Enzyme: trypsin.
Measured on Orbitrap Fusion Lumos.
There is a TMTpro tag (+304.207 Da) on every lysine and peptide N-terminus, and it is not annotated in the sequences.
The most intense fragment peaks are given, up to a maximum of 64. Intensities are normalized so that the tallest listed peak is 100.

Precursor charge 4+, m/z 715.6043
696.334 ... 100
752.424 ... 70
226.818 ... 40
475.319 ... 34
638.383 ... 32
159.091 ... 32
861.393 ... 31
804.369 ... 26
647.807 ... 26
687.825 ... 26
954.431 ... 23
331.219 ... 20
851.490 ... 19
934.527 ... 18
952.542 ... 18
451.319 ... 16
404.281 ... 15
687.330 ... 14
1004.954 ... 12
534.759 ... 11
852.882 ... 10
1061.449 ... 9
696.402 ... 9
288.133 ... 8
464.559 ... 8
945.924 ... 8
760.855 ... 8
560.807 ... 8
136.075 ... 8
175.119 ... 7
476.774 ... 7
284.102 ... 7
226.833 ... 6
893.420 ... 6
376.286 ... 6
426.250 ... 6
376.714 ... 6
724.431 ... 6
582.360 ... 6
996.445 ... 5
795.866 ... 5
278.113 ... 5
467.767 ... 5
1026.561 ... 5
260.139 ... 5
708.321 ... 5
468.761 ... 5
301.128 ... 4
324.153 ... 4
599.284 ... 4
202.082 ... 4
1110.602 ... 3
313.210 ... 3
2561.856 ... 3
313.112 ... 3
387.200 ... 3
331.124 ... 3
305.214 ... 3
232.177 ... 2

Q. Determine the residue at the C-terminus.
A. Arginine (R)

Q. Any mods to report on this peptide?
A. No, there is none to report.

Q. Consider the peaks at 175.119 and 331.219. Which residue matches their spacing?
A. It works out to 156.100, which fits arginine (R) (residue mass 156.101).

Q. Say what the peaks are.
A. 175.12 is y1+ | 331.22 is y2+ | 534.76 is y9++ | 599.28 is y10++ | 647.81 is y11++ | 696.33 is y12++ | 464.56 is y12+++ | 760.86 is y13++ | 804.37 is y14++ | 861.39 is y15++ | 954.43 is y16++ | 1004.95 is y17++ | 404.28 is b1+ | 475.32 is b2+ | 638.38 is b3+ | 752.42 is b4+ | 851.49 is b5+ | 952.54 is b6+ | 313.21 is y2-H2O+ | 893.42 is y7-NH3+ | 687.33 is y12-H2O++ | 687.83 is y12-NH3++ | 795.87 is y14-NH3++ | 852.88 is y15-NH3++ | 945.92 is y16-NH3++ | 996.45 is y17-NH3++ | 934.53 is b6-H2O+ | 376.29 is a1+ | 724.43 is a4+ | 202.08 is int. NS | 260.14 is int. TW-CO | 278.11 is int. YN | 288.13 is int. TW | 301.13 is int. WN | 313.11 is int. NSE-H2O | 324.15 is int. EPP | 331.12 is int. NSE | 387.20 is int. VTW | 136.08 is imm(Y) | 159.09 is imm(W) | 305.21 is whole tag

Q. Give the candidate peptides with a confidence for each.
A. {"VAYNVTWNSEPPESAPEHTDRR": "99%"}

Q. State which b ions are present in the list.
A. b1, b2, b3, b4, b5 and b6.

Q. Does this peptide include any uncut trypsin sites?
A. 1 (after R21).

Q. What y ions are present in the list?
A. y1, y2, y9, y10, y11, y12, y13, y14, y15, y16 and y17.

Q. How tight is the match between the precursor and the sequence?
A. By calculation the m/z is 715.6050, which means an error of -1.0 ppm.